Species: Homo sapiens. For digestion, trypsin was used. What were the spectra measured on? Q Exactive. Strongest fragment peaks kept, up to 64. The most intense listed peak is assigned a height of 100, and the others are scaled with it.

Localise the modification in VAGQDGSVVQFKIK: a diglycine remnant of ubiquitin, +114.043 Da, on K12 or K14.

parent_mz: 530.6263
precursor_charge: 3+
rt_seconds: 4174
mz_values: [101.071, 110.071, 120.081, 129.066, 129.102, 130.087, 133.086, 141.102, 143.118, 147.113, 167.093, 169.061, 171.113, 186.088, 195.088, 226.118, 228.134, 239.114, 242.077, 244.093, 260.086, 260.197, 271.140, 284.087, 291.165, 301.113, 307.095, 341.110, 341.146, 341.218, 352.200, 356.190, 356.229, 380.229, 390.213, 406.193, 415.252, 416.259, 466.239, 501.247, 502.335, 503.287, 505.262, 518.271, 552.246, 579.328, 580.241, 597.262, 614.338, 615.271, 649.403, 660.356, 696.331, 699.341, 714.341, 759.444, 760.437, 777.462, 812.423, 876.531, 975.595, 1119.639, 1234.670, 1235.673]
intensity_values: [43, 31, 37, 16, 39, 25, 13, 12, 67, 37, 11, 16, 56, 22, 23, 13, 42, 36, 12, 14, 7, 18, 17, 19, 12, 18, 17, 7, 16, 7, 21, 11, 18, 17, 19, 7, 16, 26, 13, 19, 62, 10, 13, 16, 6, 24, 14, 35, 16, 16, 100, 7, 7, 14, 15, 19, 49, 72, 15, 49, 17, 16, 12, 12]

Site assignment: K12 (VAGQDGSVVQFK(+114.04)IK). A fit to y1 at 147.113 and y2 at 260.197 is obtained with K12 and not with K14.

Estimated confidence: very high
Assignments:
immonium Q: 101.07
immonium F: 120.08
int AG: 129.07
y1-H2O: 129.10
y1-NH3: 130.09
a2: 143.12
y1: 147.11
b2: 171.11
int GQ: 186.09
b3: 228.13
int DGS-H2O: 242.08
int QD: 244.09
int DGS: 260.09
y2: 260.20
int GQD: 301.11
b4: 356.19
int K(+114.04)I: 356.23
int FK(+114.04): 390.21
y3: 502.34
int QFK(+114.04): 518.27
b7-H2O: 597.26
b7: 615.27
y4: 649.40
b8-H2O: 696.33
b8: 714.34
y5-NH3: 760.44
y5: 777.46
y6: 876.53
y7: 975.60
y10: 1234.67
y10 isotope: 1235.67